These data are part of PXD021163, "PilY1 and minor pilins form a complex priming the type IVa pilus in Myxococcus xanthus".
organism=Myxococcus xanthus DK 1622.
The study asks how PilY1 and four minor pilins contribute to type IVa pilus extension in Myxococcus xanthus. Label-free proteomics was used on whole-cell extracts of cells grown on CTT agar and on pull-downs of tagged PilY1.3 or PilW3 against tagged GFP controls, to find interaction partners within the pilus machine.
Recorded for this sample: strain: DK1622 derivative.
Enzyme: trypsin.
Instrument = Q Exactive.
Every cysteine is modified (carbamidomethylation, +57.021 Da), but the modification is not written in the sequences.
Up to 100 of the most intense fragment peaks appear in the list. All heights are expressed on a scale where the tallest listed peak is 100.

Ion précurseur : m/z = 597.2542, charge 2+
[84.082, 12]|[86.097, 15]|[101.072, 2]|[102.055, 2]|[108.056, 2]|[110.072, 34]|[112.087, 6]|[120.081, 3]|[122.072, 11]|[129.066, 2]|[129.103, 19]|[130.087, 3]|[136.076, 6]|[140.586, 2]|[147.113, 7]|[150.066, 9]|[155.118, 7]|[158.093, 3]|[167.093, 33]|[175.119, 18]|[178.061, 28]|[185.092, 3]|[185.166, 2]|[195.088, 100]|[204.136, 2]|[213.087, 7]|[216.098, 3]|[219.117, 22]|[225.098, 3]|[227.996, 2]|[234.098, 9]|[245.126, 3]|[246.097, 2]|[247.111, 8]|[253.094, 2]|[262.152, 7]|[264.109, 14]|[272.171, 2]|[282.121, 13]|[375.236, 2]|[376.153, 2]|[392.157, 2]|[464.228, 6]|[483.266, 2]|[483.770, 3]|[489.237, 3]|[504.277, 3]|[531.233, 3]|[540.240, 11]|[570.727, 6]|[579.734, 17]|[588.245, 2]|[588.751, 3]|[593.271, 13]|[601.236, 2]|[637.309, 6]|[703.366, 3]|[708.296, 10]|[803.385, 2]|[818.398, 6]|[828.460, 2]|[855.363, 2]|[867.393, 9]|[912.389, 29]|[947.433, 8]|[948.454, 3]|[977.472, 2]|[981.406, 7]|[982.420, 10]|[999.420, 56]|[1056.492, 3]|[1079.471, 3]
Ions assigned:
m/z 175.119: y1
m/z 262.152: y2
m/z 464.228: y4
m/z 593.271: y5
m/z 708.296: y6
m/z 855.363: y7
m/z 912.389: y8
m/z 999.420: y9
m/z 195.088: b2
m/z 282.121: b3
m/z 601.236: b6
m/z 158.093: y1-NH3
m/z 245.126: y2-NH3
m/z 981.406: y9-H2O
m/z 264.109: b3-H2O
m/z 392.157: b8-H2O²⁺
m/z 167.093: a2
m/z 588.245: prec-H2O²⁺
m/z 225.098: internal-HS
m/z 102.055: E immonium
m/z 110.072: H immonium
m/z 112.087: R-NH3 immonium
m/z 120.081: F immonium
m/z 588.751: prec-H2O²⁺ 13C
Match: GHSGFDEAMSR - firm, 99%
Formula: C48H72N16O18S | Theoretical neutral mass: 1192.4931 Da | Mass error: +0.6 ppm | Intensity explained: 55% | Bonds covered: 8 of 10 | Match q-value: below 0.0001 | Species: Myxococcus xanthus | Precursor neutral mass: 1192.494 Da | Stretches of unproven order: G1-H2, A8-M9